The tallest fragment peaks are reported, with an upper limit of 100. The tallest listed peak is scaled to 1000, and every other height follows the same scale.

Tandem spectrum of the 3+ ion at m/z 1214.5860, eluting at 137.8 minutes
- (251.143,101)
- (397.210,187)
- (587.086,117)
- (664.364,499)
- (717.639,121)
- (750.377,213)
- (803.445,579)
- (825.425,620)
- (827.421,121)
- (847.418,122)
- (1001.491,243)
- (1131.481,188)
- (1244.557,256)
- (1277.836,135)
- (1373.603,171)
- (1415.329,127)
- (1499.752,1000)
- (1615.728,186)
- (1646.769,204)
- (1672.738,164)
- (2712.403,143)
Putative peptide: KLDDQSEDEALELEGPLIM[Oxidation]PGSGSIYSSPGLYSK, 90%
Mods: oxidation on M19 | Molecular formula: C158H249N37O59S | Calculated monoisotopic mass: 3640.7342 Da | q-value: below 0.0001 | From protein: Fermitin family homolog 2 (Fermt2, Q8CIB5) | Protein's organism: Mus musculus | Observed mass: 3640.736 Da | Residues whose order the peaks leave open: K1-A10, L13-E14, P16-I18, P20-I25, Y26-S28, P29-L31, Y32-K34
Ion assignments:
m/z 397.21: y3+
m/z 664.36: y6+
m/z 1001.49: y9+
m/z 1499.75: y15+
m/z 750.38: y15++
m/z 1646.77: y16+
m/z 1131.48: b10+
m/z 1244.56: b11+
m/z 1373.60: b12+
m/z 1615.73: b14+
m/z 1672.74: b15+

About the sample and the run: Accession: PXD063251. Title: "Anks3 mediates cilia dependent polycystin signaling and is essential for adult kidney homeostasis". The sample under study is from Mus musculus. The sample: strain: Pkd1 flox/flox; Pax8rtTA; TetOCre; material: primary kidney cell culture; extract: anti-Anks3 immunoprecipitate, 75 kDa gel band. The proteins were cleaved with trypsin. Measurements were performed with Q Exactive Plus as the instrument.